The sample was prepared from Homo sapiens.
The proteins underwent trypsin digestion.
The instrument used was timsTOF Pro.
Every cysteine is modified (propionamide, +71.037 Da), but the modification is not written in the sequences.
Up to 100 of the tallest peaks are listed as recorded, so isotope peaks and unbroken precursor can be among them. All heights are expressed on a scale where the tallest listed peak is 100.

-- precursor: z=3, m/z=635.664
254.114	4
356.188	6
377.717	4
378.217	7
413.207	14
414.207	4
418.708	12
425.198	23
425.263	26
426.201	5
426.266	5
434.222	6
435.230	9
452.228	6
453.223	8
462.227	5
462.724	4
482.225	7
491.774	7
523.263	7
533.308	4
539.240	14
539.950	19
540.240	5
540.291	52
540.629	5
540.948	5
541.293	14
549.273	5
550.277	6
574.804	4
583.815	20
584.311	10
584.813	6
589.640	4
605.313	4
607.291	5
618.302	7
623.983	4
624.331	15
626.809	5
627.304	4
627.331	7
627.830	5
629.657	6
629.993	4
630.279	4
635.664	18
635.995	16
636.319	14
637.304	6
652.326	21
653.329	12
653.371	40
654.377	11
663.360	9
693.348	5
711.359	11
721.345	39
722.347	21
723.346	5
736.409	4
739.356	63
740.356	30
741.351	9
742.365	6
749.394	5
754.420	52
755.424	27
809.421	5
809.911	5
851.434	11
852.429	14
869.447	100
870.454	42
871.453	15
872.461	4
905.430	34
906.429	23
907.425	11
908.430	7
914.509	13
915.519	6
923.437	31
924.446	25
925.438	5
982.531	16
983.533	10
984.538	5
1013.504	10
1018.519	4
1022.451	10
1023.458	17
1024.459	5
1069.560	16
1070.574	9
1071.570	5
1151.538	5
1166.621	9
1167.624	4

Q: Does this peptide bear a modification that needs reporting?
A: No, none to report.

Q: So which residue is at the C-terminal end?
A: That is arginine (R).

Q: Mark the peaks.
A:
- 425.263: y3 +HIR
- 540.291: y4 +D
- 653.371: y5 +L
- 754.420: y6 +T
- 377.717: y6++
- 869.447: y7 +D
- 435.230: y7++
- 982.531: y8 +I
- 491.774: y8++
- 1069.560: y9 +S
- 1166.621: y10 +P
- 583.815: y10++
- 627.331: y11++ +S
- 809.421: y15++
- 539.950: y15+++
- 425.198: b3 +CLH
- 482.225: b4 +G
- 539.240: b5 +G
- 652.326: b6 +L
- 739.356: b7 +S
- 418.708: b8++ +P
- 923.437: b9 +S
- 462.227: b9++
- 1151.538: b11 +ID
- 626.809: b12++ +T
- 523.263: y4-NH3
- 736.409: y6-H2O
- 851.434: y7-H2O
- 852.429: y7-NH3
- 574.804: y10-H2O++
- 721.345: b7-H2O
- 905.430: b9-H2O
- 453.223: b9-H2O++
- 1018.519: b10-H2O
- 624.331: a6
- 711.359: a7
- 629.657: precursor-H2O+++
- 635.664: precursor+++
- 413.207: internal-PSID
- 414.207: internal-PSID isotope
- 426.201: b3 isotope
- 426.266: y3 isotope
- 540.240: b5 isotope
- 541.293: y4 isotope
- 584.311: y10++ isotope
- 584.813: y10++ 2nd isotope
- 627.830: y11++ isotope
- 629.993: precursor-H2O+++ isotope
- 635.995: precursor+++ isotope
- 653.329: b6 isotope
- 654.377: y5 isotope
- 722.347: b7-H2O isotope
- 723.346: b7-H2O 2nd isotope
- 740.356: b7 isotope
- 755.424: y6 isotope
- 870.454: y7 isotope
- 871.453: y7 2nd isotope
- 872.461: y7 3rd isotope
- 906.429: b9-H2O isotope
- 907.425: b9-H2O 2nd isotope
- 908.430: b9-H2O 3rd isotope
- 924.446: b9 isotope
- 983.533: y8 isotope
- 984.538: y8 2nd isotope
- 1167.624: y10 isotope

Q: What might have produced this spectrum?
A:
1. CLHGGLSPSIDTLDHIR (99%)